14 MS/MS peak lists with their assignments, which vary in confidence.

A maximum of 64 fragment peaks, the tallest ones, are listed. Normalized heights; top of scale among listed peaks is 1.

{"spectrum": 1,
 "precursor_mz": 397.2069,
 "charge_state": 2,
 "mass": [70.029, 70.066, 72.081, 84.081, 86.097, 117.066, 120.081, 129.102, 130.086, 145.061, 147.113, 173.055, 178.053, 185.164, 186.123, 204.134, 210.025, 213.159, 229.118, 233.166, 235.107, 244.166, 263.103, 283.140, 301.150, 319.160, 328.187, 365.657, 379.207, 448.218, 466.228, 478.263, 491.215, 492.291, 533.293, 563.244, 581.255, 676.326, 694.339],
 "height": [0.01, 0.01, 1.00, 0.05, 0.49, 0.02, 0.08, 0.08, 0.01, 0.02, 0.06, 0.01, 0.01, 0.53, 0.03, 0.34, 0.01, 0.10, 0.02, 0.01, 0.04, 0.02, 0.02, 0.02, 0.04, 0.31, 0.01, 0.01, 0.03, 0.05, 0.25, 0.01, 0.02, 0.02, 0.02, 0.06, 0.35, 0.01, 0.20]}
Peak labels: 72.081 (imm. V), 84.081 (imm. K-NH3), 86.097 (imm. L/I), 120.081 (imm. F), 129.102 (y1-H2O), 130.086 (y1-NH3), 145.061 (int(N[Deamidated]G-CO)), 147.113 (y1), 173.055 (int(N[Deamidated]G)), 185.164 (a2), 186.123 (y2-H2O), 204.134 (y2), 213.159 (b2), 229.118 (int(LD)), 235.107 (int(DF-CO)), 263.103 (int(DF)), 301.150 (y3-H2O), 319.160 (y3), 328.187 (b3), 448.218 (y4-H2O), 466.228 (y4), 491.215 (int(LDFN[Deamidated])), 563.244 (y5-H2O), 581.255 (y5), 676.326 (y6-H2O), 694.339 (y6)
Proposed peptides:
- VLDFN[Deamidated]GK - secure, 99%
Precursor mass error: -3.2 ppm; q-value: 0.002; Protein match: Large ribosomal subunit protein uL4 (rplD, A5FMY0)

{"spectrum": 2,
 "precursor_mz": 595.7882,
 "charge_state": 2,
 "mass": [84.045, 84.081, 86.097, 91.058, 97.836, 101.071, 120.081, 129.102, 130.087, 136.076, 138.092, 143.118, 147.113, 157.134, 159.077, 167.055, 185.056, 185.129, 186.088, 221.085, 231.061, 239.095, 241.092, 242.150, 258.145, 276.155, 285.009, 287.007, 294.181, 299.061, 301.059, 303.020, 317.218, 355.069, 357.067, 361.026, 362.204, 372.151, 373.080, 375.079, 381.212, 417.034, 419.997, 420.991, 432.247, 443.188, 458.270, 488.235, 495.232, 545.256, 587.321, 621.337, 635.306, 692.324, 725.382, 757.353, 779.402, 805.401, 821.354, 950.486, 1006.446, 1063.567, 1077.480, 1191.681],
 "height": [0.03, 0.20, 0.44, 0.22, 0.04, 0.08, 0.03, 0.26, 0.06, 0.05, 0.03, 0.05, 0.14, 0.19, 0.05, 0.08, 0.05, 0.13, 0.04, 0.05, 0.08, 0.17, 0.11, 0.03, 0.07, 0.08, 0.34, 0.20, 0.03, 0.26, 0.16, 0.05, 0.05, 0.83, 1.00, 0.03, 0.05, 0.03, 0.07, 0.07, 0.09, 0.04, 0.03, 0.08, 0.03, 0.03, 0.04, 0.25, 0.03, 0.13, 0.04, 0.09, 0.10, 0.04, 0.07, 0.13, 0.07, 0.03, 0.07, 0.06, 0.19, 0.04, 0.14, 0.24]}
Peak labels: 84.045 (imm. E-H2O), 84.081 (imm. K-NH3), 86.097 (imm. L/I), 101.071 (imm. Q), 120.081 (imm. F), 129.102 (y1-H2O), 130.087 (y1-NH3), 147.113 (y1), 157.134 (a2), 185.129 (b2), 242.150 (b3), 258.145 (y2-H2O), 276.155 (y2), 372.151 (int(GQE[Carbamidomethyl])), 443.188 (int(AGQE[Carbamidomethyl])), 488.235 (y4), 635.306 (y5), 1006.446 (y8), 1077.480 (y9)
Proposed peptides:
- IAGQE[Carbamidomethyl]FPDEK - uncertain, 45%
- IAGQEFPD[Carbamidomethyl]EK - outside chance, 30%
- other - outside chance, 25%
The doubt is over which residue is modified.

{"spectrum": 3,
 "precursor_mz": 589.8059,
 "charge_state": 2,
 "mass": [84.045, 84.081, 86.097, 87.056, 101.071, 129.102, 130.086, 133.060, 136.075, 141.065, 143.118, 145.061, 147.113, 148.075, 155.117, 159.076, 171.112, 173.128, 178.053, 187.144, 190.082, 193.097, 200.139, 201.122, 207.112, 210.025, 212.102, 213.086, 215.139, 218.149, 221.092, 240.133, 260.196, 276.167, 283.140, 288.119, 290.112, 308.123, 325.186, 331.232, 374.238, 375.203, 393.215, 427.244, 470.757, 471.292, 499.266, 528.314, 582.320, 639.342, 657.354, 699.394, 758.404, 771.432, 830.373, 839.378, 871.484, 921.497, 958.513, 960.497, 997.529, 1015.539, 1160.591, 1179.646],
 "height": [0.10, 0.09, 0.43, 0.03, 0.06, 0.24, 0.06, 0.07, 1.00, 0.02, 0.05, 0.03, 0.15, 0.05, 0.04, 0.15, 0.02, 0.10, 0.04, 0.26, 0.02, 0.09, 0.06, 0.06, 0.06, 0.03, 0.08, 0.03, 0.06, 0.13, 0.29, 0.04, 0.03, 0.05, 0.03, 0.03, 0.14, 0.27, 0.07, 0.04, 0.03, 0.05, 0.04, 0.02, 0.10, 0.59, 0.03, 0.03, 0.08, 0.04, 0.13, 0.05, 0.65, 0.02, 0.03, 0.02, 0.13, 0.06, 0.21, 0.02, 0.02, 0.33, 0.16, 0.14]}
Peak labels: 84.081 (imm. K-NH3), 86.097 (imm. L/I), 87.056 (imm. N), 129.102 (y1-H2O), 130.086 (y1-NH3), 136.075 (imm. Y), 145.061 (int(GS)), 147.113 (y1), 173.128 (int(SL-CO)), 187.144 (int(LT-CO)), 193.097 (a2), 201.122 (int(SL)), 212.102 (int(PN)), 215.139 (int(LT)), 221.092 (b2), 260.196 (y2), 288.119 (int(TE[Carbamidomethyl])), 290.112 (b3-H2O), 308.123 (b3), 325.186 (int(PNI)), 374.238 (y3), 427.244 (y7-H2O++), 470.757 (y8-H2O++), 471.292 (y4), 499.266 (y9-H2O++), 639.342 (y5-H2O), 657.354 (y5), 758.404 (y6), 871.484 (y7), 958.513 (y8), 997.529 (y9-H2O), 1015.539 (y9)
Proposed peptides:
- YGSLTE[Carbamidomethyl]PNIK - favoured, 75%
- other - outside chance, 25%

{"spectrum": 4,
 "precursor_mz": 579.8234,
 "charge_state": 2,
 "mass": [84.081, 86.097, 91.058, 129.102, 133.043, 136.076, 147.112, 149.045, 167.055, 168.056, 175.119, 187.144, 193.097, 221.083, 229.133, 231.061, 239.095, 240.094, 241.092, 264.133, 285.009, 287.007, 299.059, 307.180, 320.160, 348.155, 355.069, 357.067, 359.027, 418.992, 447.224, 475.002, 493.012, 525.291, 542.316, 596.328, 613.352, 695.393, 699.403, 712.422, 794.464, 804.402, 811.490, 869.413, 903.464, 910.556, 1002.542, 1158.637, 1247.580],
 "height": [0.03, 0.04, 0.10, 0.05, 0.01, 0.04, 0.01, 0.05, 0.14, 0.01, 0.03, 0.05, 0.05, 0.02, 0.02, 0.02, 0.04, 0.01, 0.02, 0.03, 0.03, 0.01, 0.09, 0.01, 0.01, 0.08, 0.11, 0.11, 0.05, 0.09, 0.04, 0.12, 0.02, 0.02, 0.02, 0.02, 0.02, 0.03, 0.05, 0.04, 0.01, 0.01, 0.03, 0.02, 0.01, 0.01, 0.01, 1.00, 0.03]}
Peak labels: 136.076 (imm. Y), 175.119 (y1), 307.180 (y5++), 320.160 (a3), 348.155 (b3), 447.224 (b4), 525.291 (y4-NH3), 542.316 (y4), 596.328 (y5-NH3), 613.352 (y5), 695.393 (y6-NH3), 712.422 (y6), 794.464 (y7-NH3), 811.490 (y7), 910.556 (y8), 1158.637 (precursor)
Proposed peptides:
- [Formyl]-GYVVVAPNRR - uncertain, 40%
- other - uncertain, 60%

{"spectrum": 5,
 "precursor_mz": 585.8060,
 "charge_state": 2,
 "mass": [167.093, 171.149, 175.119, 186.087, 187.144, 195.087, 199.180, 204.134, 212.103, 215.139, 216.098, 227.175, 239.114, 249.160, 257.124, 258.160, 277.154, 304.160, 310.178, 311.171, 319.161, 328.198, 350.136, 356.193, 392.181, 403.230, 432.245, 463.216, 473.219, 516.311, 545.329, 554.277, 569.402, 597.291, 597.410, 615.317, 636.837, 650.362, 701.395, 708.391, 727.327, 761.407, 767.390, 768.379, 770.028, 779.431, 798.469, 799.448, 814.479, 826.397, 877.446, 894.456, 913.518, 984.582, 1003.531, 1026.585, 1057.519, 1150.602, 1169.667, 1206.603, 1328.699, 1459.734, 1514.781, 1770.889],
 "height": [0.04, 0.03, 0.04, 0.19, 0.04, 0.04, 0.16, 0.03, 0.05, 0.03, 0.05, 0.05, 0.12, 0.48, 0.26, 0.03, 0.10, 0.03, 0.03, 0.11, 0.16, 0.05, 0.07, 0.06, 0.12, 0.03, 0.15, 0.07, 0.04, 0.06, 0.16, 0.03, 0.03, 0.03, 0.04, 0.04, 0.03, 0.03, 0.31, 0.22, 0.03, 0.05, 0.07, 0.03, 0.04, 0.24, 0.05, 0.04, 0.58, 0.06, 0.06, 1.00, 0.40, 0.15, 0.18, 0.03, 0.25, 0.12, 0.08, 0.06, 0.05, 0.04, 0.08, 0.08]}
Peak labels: 199.180 (int(LL-CO)), 227.175 (int(LL)), 249.160 (a2), 277.154 (b2), 319.161 (y2), 350.136 (int(YDA)), 392.181 (b3), 432.245 (y3), 463.216 (b4), 545.329 (y4), 708.391 (y5), 779.431 (y6), 894.456 (y7), 1057.519 (y8)
Proposed peptides:
- LYDAYLLD[Carbamidomethyl]K - favoured, 70%
- LYDAYLLDK[Carbamidomethyl] - outside chance, 5%
- other - outside chance, 25%
The doubt is over which residue is modified.

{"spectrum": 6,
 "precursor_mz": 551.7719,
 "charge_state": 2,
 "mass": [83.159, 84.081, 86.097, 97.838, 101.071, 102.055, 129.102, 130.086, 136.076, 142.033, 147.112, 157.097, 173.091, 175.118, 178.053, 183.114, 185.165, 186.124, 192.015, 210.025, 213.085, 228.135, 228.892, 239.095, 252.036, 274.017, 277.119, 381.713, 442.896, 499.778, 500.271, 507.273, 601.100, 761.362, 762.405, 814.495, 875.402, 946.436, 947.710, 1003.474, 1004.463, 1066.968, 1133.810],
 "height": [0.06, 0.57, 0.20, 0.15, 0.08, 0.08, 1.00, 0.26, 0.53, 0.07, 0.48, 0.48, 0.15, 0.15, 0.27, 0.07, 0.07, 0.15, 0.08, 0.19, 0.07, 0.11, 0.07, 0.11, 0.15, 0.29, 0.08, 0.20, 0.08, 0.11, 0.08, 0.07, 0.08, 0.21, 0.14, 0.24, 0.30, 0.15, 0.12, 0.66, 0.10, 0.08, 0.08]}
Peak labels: 84.081 (imm. K-NH3), 86.097 (imm. L/I), 102.055 (imm. E), 129.102 (a2), 130.086 (y1-NH3), 147.112 (y1), 157.097 (b2), 228.135 (b3), 500.271 (y4-H2O), 761.362 (y6), 875.402 (y7), 946.436 (y8), 1003.474 (y9)
Proposed peptides:
- VGANENT[Formyl]EIK - probable, 85%
- other - outside chance, 15%
Precursor mass error: -0.9 ppm; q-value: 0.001

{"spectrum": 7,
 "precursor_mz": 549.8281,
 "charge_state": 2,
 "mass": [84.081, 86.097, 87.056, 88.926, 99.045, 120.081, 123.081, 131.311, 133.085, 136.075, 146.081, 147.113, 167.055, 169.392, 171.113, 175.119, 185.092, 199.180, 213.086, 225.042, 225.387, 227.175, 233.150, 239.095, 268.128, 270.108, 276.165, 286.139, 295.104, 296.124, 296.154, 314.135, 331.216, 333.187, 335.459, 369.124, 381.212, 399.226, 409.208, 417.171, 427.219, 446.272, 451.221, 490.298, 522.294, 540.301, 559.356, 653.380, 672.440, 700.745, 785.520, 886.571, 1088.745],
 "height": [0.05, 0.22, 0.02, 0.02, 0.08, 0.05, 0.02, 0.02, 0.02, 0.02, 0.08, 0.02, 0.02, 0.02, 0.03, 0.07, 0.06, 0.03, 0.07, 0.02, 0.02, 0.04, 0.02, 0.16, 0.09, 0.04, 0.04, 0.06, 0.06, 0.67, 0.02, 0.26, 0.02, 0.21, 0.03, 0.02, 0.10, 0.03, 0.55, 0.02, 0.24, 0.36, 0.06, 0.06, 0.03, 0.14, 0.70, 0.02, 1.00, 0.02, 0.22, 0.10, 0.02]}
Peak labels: 86.097 (imm. L/I), 171.113 (int(IG)), 175.119 (y1), 185.092 (a2), 199.180 (int(LL-CO)), 213.086 (b2), 227.175 (int(LL)), 276.165 (y2), 286.139 (a3), 296.124 (b3-H2O), 314.135 (b3), 333.187 (y3), 399.226 (a4), 409.208 (b4-H2O), 427.219 (b4), 446.272 (y4), 522.294 (b5-H2O), 540.301 (b5), 559.356 (y5), 653.380 (b6), 672.440 (y6), 785.520 (y7), 886.571 (y8)
Proposed peptides:
- [Formyl]-SPTLLIIGTR - probable, 85%
- S[Formyl]PTLLIIGTR - outside chance, 5%
The doubt is over which residue is modified.
Precursor mass error: -2.6 ppm; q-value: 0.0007

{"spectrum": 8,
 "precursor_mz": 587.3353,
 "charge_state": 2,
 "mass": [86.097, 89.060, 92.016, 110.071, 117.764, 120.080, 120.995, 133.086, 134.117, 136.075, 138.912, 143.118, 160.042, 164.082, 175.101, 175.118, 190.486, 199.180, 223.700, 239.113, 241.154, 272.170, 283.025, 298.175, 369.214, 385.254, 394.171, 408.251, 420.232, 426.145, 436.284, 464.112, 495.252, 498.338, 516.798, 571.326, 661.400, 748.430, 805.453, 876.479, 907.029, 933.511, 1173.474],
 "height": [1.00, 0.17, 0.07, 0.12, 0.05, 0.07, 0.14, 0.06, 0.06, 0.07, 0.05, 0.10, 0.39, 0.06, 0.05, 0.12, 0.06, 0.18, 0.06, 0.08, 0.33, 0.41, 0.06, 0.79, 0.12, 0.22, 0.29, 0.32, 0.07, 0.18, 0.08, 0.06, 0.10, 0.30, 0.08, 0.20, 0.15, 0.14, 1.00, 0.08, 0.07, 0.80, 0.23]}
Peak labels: 86.097 (imm. L/I), 136.075 (imm. Y), 175.118 (y1), 241.154 (b2), 272.170 (y2), 298.175 (b3), 369.214 (b4), 385.254 (y3), 495.252 (b6-H2O), 498.338 (y4), 516.798 (y10++), 661.400 (y5), 748.430 (y6), 805.453 (y7), 933.511 (y9)
Proposed peptides:
- [Formyl]-LVGAGSYLLPR - probable, 85%
- other - outside chance, 15%
Precursor mass error: +0.6 ppm; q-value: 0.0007

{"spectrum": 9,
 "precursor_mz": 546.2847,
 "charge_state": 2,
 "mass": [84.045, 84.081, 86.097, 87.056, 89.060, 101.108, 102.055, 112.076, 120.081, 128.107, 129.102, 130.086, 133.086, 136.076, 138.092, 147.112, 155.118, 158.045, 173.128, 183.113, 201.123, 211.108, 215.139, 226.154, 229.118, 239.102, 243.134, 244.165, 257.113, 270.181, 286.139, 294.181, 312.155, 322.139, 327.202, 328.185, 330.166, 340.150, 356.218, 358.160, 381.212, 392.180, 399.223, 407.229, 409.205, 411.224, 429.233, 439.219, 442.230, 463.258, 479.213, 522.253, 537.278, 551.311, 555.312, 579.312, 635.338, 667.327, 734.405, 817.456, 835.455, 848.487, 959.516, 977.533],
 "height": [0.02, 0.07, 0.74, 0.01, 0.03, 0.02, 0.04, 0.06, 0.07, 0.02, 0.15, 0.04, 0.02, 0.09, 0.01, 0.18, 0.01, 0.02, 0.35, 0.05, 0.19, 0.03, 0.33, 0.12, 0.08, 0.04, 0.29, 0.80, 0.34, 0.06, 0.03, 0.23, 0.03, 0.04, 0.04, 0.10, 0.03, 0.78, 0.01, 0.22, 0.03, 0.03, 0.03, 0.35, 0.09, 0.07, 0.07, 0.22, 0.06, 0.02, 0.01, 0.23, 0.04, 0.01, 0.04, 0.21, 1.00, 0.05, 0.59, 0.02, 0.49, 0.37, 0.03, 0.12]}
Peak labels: 84.045 (imm. E-H2O), 84.081 (imm. K-NH3), 86.097 (imm. L/I), 101.108 (imm. K), 102.055 (imm. E), 129.102 (y1-H2O), 130.086 (y1-NH3), 136.076 (imm. Y), 147.112 (y1), 158.045 (b1), 173.128 (int(VT-CO)), 183.113 (int(VT-H2O)), 201.123 (int(VT)), 226.154 (y2-H2O), 229.118 (a2), 239.102 (b2-H2O), 244.165 (y2), 257.113 (b2), 328.185 (int(VID)), 330.166 (a3), 340.150 (b3-H2O), 358.160 (b3), 392.180 (int(IDY)), 407.229 (y3), 429.233 (int(TVID)), 439.219 (b4-H2O), 522.253 (y4), 537.278 (precursor-H2O++), 635.338 (y5), 667.327 (b6-H2O), 734.405 (y6), 835.455 (y7)
Proposed peptides:
- [Formyl]-EVTVIDYPK - probable, 85%
- other - outside chance, 15%
Precursor mass error: +0.2 ppm; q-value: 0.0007; Protein match: PKD domain containing protein (Fjoh_1123, A5FKW5)

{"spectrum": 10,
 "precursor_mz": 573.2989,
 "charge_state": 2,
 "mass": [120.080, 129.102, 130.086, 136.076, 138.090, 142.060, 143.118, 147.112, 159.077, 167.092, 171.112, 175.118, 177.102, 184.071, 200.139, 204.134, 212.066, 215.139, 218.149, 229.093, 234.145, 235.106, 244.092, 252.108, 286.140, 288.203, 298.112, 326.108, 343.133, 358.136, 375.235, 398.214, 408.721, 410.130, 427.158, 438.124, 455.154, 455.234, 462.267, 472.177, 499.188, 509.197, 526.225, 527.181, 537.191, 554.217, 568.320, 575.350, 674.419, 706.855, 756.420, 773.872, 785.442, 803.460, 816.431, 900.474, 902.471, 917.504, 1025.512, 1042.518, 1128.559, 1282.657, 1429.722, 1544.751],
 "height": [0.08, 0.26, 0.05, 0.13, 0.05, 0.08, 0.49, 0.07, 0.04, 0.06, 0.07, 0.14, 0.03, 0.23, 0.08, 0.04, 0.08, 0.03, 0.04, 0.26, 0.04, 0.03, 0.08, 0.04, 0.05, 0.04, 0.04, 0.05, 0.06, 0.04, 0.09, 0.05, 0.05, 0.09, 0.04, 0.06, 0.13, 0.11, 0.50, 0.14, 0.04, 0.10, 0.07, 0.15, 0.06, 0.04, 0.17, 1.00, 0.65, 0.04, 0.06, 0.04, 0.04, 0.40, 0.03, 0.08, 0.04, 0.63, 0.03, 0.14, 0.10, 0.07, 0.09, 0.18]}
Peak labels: 175.118 (y1), 212.066 (b2-NH3), 229.093 (b2), 244.092 (int(NE)), 288.203 (y2), 326.108 (b3-NH3), 343.133 (b3), 358.136 (int(NNE)), 375.235 (y3), 455.154 (b4-NH3), 462.267 (y4), 472.177 (b4), 554.217 (b5-NH3), 575.350 (y5), 674.419 (y6), 803.460 (y7), 900.474 (y8-NH3), 917.504 (y8)
Proposed peptides:
- [Carbamidomethyl]-GNNEVLSSLR - uncertain, 45%
- other - uncertain, 55%

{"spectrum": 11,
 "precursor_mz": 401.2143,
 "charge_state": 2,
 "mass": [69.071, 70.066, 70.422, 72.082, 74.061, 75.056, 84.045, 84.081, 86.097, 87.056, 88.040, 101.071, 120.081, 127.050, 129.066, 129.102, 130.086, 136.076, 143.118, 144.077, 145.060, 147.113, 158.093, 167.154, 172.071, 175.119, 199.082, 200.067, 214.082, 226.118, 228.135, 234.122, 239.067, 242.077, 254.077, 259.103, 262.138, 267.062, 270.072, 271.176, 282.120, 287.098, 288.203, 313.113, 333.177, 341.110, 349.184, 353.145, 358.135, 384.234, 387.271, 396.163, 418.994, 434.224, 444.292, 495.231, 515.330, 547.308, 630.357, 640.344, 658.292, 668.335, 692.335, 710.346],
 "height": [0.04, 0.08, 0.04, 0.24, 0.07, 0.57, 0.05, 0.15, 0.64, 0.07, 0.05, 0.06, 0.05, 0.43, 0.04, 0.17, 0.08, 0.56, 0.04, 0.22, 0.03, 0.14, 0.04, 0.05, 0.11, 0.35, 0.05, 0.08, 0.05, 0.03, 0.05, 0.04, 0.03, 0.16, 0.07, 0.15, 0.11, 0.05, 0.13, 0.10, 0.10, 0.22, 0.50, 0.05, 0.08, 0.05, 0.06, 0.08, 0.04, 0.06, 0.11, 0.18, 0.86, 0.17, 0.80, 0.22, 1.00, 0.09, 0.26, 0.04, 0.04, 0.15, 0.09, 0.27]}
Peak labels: 72.082 (imm. V), 86.097 (imm. L/I), 87.056 (imm. N), 88.040 (imm. D), 101.071 (int(AG-CO)), 129.066 (int(AG)), 144.077 (a1), 158.093 (y1-NH3), 172.071 (b1), 175.119 (y1), 228.135 (int(AGV)), 259.103 (a2), 270.072 (b2-NH3), 271.176 (y2-NH3), 287.098 (b2), 288.203 (y2), 341.110 (b3-NH3), 358.135 (b3), 387.271 (y3), 444.292 (y4), 515.330 (y5), 630.357 (y6)
Proposed peptides:
- [Carbamidomethyl]-NDAGVIR - probable, 85%
- other - outside chance, 15%
Precursor mass error: -0.0 ppm; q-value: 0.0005; Protein match: Predicted pyrophosphatase or phosphodiesterase, AlkP superfamily (SAMN05444388_102662, A0A1M5JRF8)

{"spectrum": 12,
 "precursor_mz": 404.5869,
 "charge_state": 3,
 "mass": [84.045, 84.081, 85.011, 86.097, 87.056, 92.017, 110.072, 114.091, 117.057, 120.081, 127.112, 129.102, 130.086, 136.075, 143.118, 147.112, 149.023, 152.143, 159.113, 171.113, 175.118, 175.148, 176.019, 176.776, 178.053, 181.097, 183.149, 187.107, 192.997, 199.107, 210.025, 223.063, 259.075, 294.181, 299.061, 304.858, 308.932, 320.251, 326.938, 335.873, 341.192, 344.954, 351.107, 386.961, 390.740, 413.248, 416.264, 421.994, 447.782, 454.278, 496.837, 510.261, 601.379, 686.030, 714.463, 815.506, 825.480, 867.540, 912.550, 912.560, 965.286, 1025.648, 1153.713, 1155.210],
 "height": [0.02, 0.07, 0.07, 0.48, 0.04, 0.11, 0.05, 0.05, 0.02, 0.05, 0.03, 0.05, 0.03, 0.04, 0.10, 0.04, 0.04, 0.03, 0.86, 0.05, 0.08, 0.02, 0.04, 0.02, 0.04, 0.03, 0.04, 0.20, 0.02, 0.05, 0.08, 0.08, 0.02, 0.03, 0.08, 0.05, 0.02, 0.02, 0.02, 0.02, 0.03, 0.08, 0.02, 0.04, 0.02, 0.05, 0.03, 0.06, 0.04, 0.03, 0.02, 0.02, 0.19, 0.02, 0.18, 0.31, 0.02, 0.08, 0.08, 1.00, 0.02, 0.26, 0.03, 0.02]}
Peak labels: 84.045 (imm. Q-NH3), 86.097 (imm. L/I), 159.113 (a2), 171.113 (int(PT-CO)), 175.118 (y1), 181.097 (int(PT-H2O)), 187.107 (b2), 199.107 (int(PT)), 304.858 (y7+++), 416.264 (y3), 447.782 (y7-H2O++), 601.379 (y4), 714.463 (y5), 815.506 (y6), 912.560 (y7), 1025.648 (y8)
Proposed peptides:
- SVLPTIK[Carbamidomethyl]QIR - favoured, 75%
- other - outside chance, 25%

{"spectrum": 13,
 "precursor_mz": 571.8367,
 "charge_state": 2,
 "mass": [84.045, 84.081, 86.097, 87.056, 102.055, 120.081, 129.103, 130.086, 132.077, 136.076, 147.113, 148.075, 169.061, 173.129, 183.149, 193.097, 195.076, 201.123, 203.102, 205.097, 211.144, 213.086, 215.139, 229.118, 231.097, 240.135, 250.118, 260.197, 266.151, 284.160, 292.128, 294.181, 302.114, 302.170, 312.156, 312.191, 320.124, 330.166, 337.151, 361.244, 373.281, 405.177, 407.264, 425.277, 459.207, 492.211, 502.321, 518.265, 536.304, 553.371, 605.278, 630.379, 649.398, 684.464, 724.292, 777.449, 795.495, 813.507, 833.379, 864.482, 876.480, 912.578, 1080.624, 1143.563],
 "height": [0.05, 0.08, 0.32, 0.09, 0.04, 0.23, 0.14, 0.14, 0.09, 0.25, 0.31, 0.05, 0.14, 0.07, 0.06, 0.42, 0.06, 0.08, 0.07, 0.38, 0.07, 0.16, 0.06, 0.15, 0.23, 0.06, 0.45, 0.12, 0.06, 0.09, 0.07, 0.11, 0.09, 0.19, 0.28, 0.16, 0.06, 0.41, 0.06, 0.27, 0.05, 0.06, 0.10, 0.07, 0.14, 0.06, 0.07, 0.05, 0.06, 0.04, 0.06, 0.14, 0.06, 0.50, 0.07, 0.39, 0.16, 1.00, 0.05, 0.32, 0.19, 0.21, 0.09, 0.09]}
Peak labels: 84.045 (imm. E-H2O), 84.081 (imm. K-NH3), 86.097 (imm. L/I), 102.055 (a1), 129.103 (y1-H2O), 130.086 (y1-NH3), 147.113 (y1), 173.129 (int(TV-CO)), 183.149 (int(LP-CO)), 201.123 (int(TV)), 203.102 (a2), 211.144 (int(LP)), 213.086 (b2-H2O), 215.139 (int(IT)), 229.118 (int(VE)), 231.097 (b2), 260.197 (y2), 294.181 (int(PIT-H2O)), 302.170 (a3), 312.156 (b3-H2O), 312.191 (int(PIT)), 330.166 (b3), 361.244 (y3), 425.277 (int(LPIT)), 459.207 (b4), 553.371 (y5-H2O), 684.464 (y6), 795.495 (y7-H2O), 813.507 (y7), 912.578 (y8)
Proposed peptides:
- [Formyl]-TTVELPITIK - favoured, 80%
- TT[Formyl]VELPITIK - outside chance, 5%
- other - outside chance, 15%
The doubt is over which residue is modified.
Protein match: DUF2911 domain-containing protein (SAMN05444388_11275, A0A1M5TY20)

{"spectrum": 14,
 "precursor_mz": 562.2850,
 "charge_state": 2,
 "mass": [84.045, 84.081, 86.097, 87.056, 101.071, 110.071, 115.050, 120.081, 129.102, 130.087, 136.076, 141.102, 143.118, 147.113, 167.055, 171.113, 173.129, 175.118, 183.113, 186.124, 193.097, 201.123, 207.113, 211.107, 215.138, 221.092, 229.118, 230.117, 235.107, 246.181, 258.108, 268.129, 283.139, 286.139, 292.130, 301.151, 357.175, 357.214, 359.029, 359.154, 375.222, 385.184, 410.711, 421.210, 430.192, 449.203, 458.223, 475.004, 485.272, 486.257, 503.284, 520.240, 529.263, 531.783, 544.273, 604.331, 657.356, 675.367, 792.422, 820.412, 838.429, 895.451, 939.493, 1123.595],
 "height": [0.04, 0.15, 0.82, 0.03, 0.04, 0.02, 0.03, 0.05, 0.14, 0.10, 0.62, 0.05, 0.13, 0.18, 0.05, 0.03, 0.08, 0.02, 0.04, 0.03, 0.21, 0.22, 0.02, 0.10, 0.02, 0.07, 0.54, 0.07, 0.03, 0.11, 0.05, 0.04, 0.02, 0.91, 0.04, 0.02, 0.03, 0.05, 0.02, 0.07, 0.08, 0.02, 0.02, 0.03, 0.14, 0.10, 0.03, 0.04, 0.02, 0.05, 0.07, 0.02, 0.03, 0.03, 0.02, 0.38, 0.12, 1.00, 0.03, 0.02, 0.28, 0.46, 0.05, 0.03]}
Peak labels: 84.045 (imm. E-H2O), 84.081 (imm. K-NH3), 86.097 (imm. L/I), 101.071 (imm. Q), 129.102 (y1-H2O), 130.087 (y1-NH3), 136.076 (imm. Y), 143.118 (int(LG-CO)), 147.113 (y1), 171.113 (int(LG)), 193.097 (int(GY-CO)), 201.123 (a2), 207.113 (int(YA-CO)), 211.107 (b2-H2O), 221.092 (int(GY)), 229.118 (b2), 235.107 (int(YA)), 246.181 (y2), 258.108 (int(QE)), 268.129 (b3-H2O), 283.139 (int(ATQ-H2O)), 286.139 (b3), 292.130 (int(GYA)), 301.151 (int(ATQ)), 357.175 (int(QEV)), 357.214 (y3-H2O), 359.154 (int(TQE)), 375.222 (y3), 410.711 (y7-H2O++), 421.210 (a4), 430.192 (int(ATQE)), 449.203 (b4), 458.223 (int(TQEV)), 485.272 (y4-H2O), 486.257 (y4-NH3), 503.284 (y4), 520.240 (b5), 604.331 (y5), 657.356 (y6-H2O), 675.367 (y6), 820.412 (y7-H2O), 838.429 (y7), 895.451 (y8)
Proposed peptides:
- [Formyl]-SLGYATQEVK - uncertain, 60%
- S[Formyl]LGYATQEVK - outside chance, 30%
- other - outside chance, 10%
The doubt is over which residue is modified.

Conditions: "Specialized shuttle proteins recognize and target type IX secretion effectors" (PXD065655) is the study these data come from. The sample derives from Flavobacterium johnsoniae. Digestion of the proteins employed trypsin. The data come from Q Exactive Plus. Peaks come from MaxQuant's processed lists, in which most multiply charged fragments are given as 1+.